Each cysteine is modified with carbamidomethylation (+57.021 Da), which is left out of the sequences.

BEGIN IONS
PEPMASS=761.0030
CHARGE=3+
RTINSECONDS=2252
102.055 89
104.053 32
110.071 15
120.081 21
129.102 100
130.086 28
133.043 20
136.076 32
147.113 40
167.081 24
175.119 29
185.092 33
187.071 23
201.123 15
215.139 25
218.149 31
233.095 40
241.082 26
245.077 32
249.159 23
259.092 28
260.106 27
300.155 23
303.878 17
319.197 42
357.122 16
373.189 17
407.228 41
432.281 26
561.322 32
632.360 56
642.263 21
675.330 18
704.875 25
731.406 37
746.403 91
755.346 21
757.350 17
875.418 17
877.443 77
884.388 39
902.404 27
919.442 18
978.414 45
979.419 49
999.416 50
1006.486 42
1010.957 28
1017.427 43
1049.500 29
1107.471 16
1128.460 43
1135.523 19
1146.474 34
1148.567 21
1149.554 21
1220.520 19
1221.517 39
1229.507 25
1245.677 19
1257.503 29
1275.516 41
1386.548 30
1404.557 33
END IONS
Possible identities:
* EMNERLEDEEEMNAELTAK: very high
PTMs: none
Molecular formula: C91H149N25O39S2
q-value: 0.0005
Precursor neutral mass: 2279.987 Da
Residues the ladder does not order: E1-M2, N3-E7
Labelled peaks: a1 102.055; imm. M 104.053; y1-H2O 129.102; y1-NH3 130.086; y1 147.113; y2-NH3 201.123; internal-LT 215.139; y2 218.149; a2 233.095; internal-EE-H2O 241.082; internal-ED 245.077; internal-EE 259.092; y3 319.197; b3-H2O 357.122; y4 432.281; y5 561.322; y6 632.360; b5-H2O 642.263; y7 746.403; b6-H2O 755.346; y8 877.443; b7-H2O 884.388; b7 902.404; b8-H2O 999.416; y9 1006.486; y17(2+) 1010.957; b8 1017.427; b9-H2O 1128.460; y10 1135.523; b9 1146.474; b10-H2O 1257.503; b10 1275.516; b11-H2O 1386.548; b11 1404.557

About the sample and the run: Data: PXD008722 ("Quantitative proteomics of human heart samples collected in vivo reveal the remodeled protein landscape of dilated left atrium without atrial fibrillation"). The material is from Homo sapiens. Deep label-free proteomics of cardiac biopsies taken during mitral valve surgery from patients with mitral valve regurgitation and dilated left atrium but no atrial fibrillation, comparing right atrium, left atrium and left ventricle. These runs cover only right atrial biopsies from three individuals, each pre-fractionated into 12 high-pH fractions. Conditions of this sample: material: right atrium biopsy; clinical group: mitral valve regurgitation; fraction: 4. Digestion enzyme: trypsin. Run on Q Exactive, fragmented with HCD.